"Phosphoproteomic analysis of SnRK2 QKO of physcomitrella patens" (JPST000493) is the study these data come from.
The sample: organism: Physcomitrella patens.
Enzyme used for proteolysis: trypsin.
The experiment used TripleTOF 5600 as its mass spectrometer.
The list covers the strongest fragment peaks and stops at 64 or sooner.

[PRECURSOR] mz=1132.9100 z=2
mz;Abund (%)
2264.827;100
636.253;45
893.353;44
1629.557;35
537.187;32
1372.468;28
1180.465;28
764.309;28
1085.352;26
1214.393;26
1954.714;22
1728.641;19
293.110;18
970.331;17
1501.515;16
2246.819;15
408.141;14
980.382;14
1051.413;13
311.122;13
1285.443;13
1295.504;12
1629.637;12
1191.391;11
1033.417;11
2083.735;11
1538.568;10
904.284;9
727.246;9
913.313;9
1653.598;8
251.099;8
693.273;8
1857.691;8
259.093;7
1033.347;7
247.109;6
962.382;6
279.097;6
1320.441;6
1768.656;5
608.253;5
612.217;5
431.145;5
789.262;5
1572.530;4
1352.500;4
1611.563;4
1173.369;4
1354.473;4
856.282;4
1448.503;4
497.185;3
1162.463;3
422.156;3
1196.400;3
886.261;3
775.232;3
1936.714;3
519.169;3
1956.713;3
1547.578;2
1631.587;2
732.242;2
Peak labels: y2 +EY at 311.12; y4 +GE at 497.19; y5 +D at 612.22; y6 +D at 727.25; y7 +E at 856.28; y8 +G at 913.31; y9 +G at 970.33; y10 +D at 1085.35; y11 +E at 1214.39; y12 +A at 1285.44; y13 +S at 1372.47; y14 +E at 1501.52; y15 +A at 1572.53; y16 +G at 1629.56; y17 +V at 1728.64; y18 +E at 1857.69; b2 +DY at 279.10; b3 +E at 408.14; b4 +E at 537.19; b5 +V at 636.25; b6 +G at 693.27; b7 +A at 764.31; b8 +E at 893.35; b9 +S at 980.38; b10 +A at 1051.41; b11 +E at 1180.47; b12 +D at 1295.50; b13 +G at 1352.50; b15 +GE at 1538.57; b16 +D at 1653.60; b17 +D at 1768.66; b19 +GE at 1954.71; b20 +E at 2083.74; y2-H2O at 293.11; y3-H2O at 422.16; y11-H2O at 1196.40; y13-H2O at 1354.47; y16-H2O at 1611.56; b4-H2O at 519.17; b9-H2O at 962.38; b10-H2O at 1033.42; b11-H2O at 1162.46; b19-H2O at 1936.71; a2 at 251.10; a5 at 608.25; parent at 2264.83; EE internal at 259.09
Suggested sequence: DYEEVGAESAEDGGEDDGEEY, probability 0.95
Elemental formula: C91H125N21O47
Calculated monoisotopic mass: 2263.8037 Da
Matched intensity: 88%
Measured neutral mass: 2263.805 Da
Residues the ladder does not order: D1-Y2, G18-E19